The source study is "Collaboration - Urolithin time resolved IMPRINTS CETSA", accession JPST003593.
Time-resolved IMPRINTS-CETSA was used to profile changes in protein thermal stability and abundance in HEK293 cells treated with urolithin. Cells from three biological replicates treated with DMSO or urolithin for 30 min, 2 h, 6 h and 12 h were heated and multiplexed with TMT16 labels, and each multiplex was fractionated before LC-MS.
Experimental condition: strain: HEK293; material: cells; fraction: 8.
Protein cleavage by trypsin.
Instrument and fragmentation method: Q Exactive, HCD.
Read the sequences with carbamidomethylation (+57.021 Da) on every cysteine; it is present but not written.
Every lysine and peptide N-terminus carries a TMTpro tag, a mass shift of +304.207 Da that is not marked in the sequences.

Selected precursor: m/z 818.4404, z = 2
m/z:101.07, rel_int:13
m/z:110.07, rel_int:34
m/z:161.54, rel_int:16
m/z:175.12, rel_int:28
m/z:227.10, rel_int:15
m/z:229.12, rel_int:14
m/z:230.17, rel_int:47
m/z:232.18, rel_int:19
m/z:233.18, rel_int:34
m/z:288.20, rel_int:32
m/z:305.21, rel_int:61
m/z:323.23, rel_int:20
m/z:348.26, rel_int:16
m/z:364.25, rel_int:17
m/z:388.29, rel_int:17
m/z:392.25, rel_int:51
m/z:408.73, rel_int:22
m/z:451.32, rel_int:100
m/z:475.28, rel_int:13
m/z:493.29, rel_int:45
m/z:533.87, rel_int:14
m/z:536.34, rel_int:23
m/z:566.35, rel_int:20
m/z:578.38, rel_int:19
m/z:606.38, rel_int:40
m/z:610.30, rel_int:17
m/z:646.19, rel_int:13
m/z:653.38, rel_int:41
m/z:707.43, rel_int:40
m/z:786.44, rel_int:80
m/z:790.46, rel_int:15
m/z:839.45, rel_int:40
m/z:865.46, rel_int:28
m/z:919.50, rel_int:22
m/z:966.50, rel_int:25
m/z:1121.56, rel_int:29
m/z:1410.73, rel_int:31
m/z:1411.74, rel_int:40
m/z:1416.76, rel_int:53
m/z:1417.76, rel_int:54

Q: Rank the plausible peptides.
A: STLTM[Oxidation]ESDK - 99%

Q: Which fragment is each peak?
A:
305.21: intact tag
364.25: a1
392.25: b1
451.32: y1
475.28: b2-H2O
493.29: b2
566.35: y2
578.38: a3
606.38: b3
653.38: y3
707.43: b4
786.44: precursor-CH4SO++
790.46: b5-CH4SO
865.46: y5-CH4SO
919.50: b6-CH4SO
966.50: y6-CH4SO
1121.56: b8-CH4SO